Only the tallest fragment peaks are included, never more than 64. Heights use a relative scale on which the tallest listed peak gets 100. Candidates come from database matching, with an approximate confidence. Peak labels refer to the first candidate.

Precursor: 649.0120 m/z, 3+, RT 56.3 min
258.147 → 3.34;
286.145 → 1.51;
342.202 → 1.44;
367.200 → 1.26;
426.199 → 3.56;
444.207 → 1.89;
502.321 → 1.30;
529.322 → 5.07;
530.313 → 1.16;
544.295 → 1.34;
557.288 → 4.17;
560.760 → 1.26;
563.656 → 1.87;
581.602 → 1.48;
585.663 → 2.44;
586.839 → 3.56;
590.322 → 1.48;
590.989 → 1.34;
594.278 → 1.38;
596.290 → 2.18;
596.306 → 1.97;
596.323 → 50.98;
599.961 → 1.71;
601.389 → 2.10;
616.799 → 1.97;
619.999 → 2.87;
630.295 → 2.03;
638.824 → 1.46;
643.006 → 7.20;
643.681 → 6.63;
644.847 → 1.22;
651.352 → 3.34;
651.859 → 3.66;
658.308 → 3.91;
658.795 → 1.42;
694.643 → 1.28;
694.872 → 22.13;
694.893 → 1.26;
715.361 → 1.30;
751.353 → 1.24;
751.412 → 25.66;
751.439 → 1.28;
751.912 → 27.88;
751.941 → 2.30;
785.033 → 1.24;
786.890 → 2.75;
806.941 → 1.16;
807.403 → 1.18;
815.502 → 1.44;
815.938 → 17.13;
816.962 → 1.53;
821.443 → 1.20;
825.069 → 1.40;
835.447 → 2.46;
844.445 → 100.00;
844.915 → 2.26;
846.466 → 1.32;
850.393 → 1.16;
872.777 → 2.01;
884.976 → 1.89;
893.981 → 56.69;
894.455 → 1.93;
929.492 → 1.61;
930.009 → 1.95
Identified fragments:
502.321,y4
601.389,y5 +V
529.322,y9^2
586.839,y10^2 +D
651.352,y11^2 +E
694.872,y12^2 +S
751.412,y13^2 +L
815.938,y14^2 +E
844.445,y15^2 +G
893.981,y16^2 +V
596.323,y16^3
929.492,y17^2 +A
619.999,y17^3
258.147,b3 +SAV
444.207,b5 +GE
557.288,b6 +L
786.890,b15^2
806.941,y14-H2O^2
835.447,y15-H2O^2
884.976,y16-H2O^2
426.199,b5-H2O
643.006,p-H2O^3
342.202,int(VEL)
651.859,y11^2 M+1
751.912,y13^2 M+1
Matches: {"SAVGELSEDSRNVVELIK": "confident, 99%"}
Chemical formula: C82H141N23O31 | Mass error: -1.1 ppm

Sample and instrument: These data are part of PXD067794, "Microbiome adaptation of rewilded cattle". The material is from Bos taurus. Sample conditions: material: feces; setting: rewilded free-ranging herd, forest and coastal foraging; extract: microbial cell protein, in-gel tryptic digest. Protein digestion was performed with trypsin. The instrument used was timsTOF Pro.